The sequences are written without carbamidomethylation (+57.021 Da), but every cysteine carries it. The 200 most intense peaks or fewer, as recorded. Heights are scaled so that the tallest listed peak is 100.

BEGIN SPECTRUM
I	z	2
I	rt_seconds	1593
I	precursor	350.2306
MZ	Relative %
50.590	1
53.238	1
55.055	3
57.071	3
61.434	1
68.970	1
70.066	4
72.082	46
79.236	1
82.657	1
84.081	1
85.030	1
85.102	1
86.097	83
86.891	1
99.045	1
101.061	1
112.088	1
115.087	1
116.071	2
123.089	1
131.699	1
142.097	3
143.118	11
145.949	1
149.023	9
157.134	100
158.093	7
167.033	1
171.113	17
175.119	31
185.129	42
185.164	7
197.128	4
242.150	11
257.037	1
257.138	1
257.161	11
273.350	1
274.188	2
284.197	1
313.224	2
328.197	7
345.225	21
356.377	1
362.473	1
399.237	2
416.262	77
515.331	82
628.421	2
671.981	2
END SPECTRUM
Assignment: ALVAAVR - 99%
Modified residues: none
Molecular formula: C31H58N10O8
Calculated mass: 698.4439 Da
Error: +3.9 ppm
Precursor neutral mass: 698.447 Da
Order taken from the database: none
Peak identities: 72.08 (immonium V), 86.10 (immonium L/I), 112.09 (immonium R-17), 143.12 (int VA-28), 157.13 (a2), 158.09 (y1-17), 171.11 (int VA), 175.12 (y1), 185.13 (b2), 242.15 (int VAA), 257.16 (y2-17), 274.19 (y2), 284.20 (b3), 328.20 (y3-17), 345.23 (y3), 399.24 (y4-17), 416.26 (y4), 515.33 (y5), 628.42 (y6)

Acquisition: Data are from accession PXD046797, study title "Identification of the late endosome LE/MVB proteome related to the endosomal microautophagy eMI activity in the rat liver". The sample originates from Rattus norvegicus. Experimental condition: material: liver subcellular fraction; extract: co-immunoprecipitation. Enzyme used for proteolysis: trypsin.